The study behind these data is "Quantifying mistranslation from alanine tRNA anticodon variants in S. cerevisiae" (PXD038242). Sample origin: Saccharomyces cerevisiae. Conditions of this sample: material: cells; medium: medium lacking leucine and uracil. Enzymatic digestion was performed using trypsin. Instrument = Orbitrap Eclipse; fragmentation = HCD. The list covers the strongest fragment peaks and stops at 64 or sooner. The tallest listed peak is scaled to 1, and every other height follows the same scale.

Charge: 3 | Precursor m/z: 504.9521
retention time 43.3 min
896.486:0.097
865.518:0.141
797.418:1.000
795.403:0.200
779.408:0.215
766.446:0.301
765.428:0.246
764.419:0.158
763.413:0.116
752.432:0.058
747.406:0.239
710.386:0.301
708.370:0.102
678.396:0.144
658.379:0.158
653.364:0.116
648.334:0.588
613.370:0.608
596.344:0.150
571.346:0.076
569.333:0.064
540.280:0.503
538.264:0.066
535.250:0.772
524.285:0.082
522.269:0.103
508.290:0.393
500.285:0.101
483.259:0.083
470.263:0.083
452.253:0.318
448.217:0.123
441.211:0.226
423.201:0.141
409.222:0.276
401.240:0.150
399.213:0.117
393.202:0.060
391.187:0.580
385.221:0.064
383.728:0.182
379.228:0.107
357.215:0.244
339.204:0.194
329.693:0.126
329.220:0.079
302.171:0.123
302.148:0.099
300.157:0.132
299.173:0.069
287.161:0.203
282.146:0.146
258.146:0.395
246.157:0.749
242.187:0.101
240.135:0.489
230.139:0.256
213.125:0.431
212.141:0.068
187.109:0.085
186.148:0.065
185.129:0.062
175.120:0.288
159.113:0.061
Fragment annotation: {"y1": 175.120, "y2": 246.157, "int. GAK[Acetyl]": 299.173, "b7++": 383.728, "y4": 448.217, "int. PSGAK[Acetyl]": 483.259, "y5": 535.250, "b6": 596.344, "y6": 648.334, "int. PSGAK[Acetyl]K[Acetyl]": 653.364, "y7": 747.406, "b7": 766.446, "b8": 865.518}
Proposed peptide: LPSGAK[Acetyl]K[Acetyl]VISSDAR (prob. 0.80)